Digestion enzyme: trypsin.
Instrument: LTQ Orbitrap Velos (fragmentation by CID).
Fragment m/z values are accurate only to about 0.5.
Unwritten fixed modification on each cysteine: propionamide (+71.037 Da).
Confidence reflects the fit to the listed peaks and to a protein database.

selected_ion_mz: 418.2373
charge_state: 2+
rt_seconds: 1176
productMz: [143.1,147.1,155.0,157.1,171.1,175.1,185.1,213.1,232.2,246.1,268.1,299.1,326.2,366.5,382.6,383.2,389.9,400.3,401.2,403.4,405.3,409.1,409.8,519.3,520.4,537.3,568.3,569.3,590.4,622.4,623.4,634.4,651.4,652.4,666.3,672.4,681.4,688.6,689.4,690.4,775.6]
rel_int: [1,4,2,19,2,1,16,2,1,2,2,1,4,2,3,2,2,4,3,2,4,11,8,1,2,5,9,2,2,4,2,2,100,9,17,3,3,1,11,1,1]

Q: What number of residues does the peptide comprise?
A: 7 residues in total.

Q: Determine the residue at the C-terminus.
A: It is lysine (K).

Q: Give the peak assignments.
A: 147.1 is y1, 537.3 is y4, 651.4 is y5, 326.2 is y5 2+, 185.1 is b2, 590.4 is b5, 689.4 is b6, 672.4 is b6-NH3, 157.1 is a2, 652.4 is y5 isotope, 690.4 is b6 isotope

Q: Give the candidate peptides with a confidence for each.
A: AINQYVK
Conf.: secure

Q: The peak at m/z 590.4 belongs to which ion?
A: The peak at m/z 590.4 belongs to b5, i.e. the first 5 residues (AINQY), charge 1+.